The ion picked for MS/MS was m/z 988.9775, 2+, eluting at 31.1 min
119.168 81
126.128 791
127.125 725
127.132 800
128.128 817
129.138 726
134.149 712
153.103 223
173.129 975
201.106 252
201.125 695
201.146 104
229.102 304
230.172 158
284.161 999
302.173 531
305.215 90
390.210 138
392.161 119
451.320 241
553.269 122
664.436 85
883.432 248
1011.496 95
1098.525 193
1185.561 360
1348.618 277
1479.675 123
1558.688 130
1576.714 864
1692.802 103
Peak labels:
| m/z | ion |
|---|---|
| 390.210 | y4 |
| 553.269 | y5 +Y |
| 883.432 | y8 +TQT |
| 1011.496 | y9 +Q |
| 1098.525 | y10 +S |
| 1185.561 | y11 +S |
| 1348.618 | y12 +Y |
| 1479.675 | y13 +M |
| 1576.714 | y14 +P |
| 201.125 | b2 +TV |
| 302.173 | b3 +T |
| 1558.688 | y14-H2O |
| 284.161 | b3-H2O |
| 173.129 | a2 |
| 201.106 | int PM-CO |
| 229.102 | int PM |
Potential peptides:
- TVTVPMYSSQTQTYGASR (confidence 99%)
Theoretical neutral mass: 1975.9309 Da
Matched intensity: 52%
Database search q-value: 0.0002

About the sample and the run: The sample comes from Mus musculus. Recorded for this sample: material: medial prefrontal cortex. Enzyme used for proteolysis: trypsin. The instrument used was Orbitrap Fusion Lumos.